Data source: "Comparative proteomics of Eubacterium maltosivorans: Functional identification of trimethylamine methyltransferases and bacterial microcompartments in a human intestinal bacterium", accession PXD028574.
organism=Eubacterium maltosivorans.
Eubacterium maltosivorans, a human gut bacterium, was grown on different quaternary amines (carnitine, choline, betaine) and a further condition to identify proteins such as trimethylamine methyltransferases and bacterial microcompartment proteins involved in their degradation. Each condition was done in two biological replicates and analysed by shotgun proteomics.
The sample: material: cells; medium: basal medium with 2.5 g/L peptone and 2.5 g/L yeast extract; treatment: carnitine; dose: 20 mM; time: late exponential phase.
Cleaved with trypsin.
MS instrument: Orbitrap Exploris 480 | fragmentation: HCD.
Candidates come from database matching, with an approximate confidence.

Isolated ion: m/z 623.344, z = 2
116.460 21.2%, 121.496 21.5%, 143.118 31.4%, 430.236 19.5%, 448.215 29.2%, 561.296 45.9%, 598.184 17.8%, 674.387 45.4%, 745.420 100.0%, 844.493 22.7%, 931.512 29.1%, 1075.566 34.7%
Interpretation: GLGSSVALITDGR
Confidence in the match: 99%
Calculated monoisotopic mass: 1244.6725 Da
Matched intensity: 81%
Cleavages seen: 7 of 12
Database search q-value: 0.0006
Protein match: Dihydroxy-acid dehydratase (ilvD, A0A4P9C8D8)
Location: 454-466
Taxon: Eubacterium maltosivorans
Identified fragments: a_2 143.118, y_4 448.215, y_5 561.296, y_6 674.387, y_7 745.420, y_8 844.493, y_9 931.512, y_11 1075.566